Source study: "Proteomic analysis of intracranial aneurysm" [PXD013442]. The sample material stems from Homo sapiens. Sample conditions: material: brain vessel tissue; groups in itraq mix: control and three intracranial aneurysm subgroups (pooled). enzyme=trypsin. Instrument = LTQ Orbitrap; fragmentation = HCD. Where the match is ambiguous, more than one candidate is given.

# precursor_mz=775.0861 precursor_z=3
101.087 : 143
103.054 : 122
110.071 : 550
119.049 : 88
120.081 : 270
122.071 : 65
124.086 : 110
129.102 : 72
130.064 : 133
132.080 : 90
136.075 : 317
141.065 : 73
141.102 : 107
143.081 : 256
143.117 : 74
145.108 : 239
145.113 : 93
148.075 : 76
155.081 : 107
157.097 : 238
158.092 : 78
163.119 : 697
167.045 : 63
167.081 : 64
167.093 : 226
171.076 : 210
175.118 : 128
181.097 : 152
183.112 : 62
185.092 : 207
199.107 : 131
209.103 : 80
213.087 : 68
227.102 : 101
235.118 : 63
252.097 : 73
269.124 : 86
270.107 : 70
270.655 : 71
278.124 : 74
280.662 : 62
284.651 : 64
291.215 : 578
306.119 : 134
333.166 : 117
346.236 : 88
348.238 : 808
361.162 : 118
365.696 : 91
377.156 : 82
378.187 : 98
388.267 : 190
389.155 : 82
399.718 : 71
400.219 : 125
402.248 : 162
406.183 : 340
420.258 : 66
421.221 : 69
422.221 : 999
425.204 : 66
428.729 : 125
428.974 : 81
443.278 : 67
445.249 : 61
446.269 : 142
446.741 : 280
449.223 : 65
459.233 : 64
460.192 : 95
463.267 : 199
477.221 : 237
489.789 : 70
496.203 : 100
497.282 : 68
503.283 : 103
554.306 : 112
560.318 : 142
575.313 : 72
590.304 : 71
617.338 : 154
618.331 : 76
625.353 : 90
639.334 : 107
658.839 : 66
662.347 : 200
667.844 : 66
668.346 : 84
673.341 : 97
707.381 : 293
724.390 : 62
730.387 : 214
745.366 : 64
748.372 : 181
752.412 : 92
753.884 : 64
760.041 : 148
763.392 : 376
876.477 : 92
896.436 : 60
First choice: (itraq4)-ASAH(cam)AITGPPTELITSEVTAR - 70%
Assigned peaks:
* 175.118 = y1
* 446.269 = y4
* 575.313 = y5
* 662.347 = y6
* 763.392 = y7
* 876.477 = y8
* 707.381 = y13(2+)
* 284.651 = b4(2+)
* 639.334 = b5
* 752.412 = b6
* 667.844 = b12(2+)
* 724.390 = b13(2+)
* 158.092 = y1-NH3
* 446.741 = b8-H2O(2+)
* 658.839 = b12-H2O(2+)
* 110.071 = Imm-H
* 145.108 = intact tag
* 668.346 = b12(2+) iso1